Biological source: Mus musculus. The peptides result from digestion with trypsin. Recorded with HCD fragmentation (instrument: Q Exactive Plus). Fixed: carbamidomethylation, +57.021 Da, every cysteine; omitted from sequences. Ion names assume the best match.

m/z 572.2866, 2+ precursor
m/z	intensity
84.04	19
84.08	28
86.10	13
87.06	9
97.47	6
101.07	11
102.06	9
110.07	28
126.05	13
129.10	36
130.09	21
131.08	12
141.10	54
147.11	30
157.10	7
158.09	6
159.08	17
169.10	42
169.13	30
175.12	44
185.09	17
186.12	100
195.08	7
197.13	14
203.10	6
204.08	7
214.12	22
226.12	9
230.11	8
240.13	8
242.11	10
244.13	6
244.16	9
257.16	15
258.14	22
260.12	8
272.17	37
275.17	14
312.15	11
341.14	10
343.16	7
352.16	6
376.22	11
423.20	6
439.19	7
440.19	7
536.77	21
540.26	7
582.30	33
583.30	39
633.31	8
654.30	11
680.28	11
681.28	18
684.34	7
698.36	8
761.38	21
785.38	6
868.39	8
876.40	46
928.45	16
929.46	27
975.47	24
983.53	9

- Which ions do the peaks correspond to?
  y(1) = 147.11; y(2) = 275.17; y(3) = 376.22; y(7) = 761.38; y(8) = 876.40; y(9) = 975.47; y(10)++ = 536.77; b(2) = 169.10; y(1)-H2O = 129.10; y(1)-NH3 = 130.09; y(2)-H2O = 257.16; y(2)-NH3 = 258.14; a(2) = 141.10; int(PVN(+0.98)) = 312.15; int(VN(+0.98)GA) = 343.16; immonium E-H2O = 84.04; immonium K-NH3 = 84.08; immonium Q = 101.07; immonium E = 102.06

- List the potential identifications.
  APVN(+0.98)GAEQTQK
How sure: 99%